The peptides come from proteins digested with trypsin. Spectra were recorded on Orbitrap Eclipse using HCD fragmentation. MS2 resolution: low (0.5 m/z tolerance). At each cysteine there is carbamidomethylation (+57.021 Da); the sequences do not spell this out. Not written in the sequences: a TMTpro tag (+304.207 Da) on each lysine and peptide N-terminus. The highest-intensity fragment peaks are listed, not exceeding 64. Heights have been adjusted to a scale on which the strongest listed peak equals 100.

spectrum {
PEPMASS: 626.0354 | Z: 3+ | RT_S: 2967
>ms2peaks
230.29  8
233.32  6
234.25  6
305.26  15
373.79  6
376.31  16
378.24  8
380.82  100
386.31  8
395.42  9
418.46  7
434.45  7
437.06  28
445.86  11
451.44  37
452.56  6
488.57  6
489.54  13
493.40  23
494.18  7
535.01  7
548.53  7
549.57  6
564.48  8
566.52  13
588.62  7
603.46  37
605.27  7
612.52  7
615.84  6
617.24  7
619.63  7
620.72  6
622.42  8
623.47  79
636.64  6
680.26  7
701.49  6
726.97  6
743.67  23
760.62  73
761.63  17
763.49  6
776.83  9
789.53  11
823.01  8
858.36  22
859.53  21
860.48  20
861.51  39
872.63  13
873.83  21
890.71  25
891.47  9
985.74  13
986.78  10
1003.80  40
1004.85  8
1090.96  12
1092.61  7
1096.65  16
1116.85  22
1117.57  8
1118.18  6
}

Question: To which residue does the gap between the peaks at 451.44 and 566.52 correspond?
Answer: Peak-to-peak difference 115.08; matches aspartate (D), residue mass 115.03.

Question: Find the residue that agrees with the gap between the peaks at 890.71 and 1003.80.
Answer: For a gap of 113.09, the match is leucine or isoleucine (L/I), with residue mass 113.08.

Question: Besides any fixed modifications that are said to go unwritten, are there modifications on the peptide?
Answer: No reportable modification.

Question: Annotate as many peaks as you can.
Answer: 451.44 -> y(1) +K; 566.52 -> y(2) +D; 623.47 -> y(3) +G; 760.62 -> y(4) +H; 380.82 -> y(4)(2+); 873.83 -> y(5) +I; 376.31 -> b(1) +A; 489.54 -> b(2) +I; 603.46 -> b(3) +N; 789.53 -> b(4) +W; 395.42 -> b(4)(2+); 890.71 -> b(5) +T; 445.86 -> b(5)(2+); 1003.80 -> b(6) +L; 1116.85 -> b(7) +I; 434.45 -> y(1)-NH3; 548.53 -> y(2)-H2O; 872.63 -> b(5)-H2O; 437.06 -> b(5)-H2O(2+); 985.74 -> b(6)-H2O; 452.56 -> y(1) 13C; 761.63 -> y(4) 13C; 1004.85 -> b(6) 13C

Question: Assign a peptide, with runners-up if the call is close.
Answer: AINWTLIHGDK
Conf.: firm
Competing matches: -

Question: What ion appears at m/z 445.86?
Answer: The signal at m/z 445.86 corresponds to b(5)(2+), namely the first 5 residues (AINWT), charge 2+.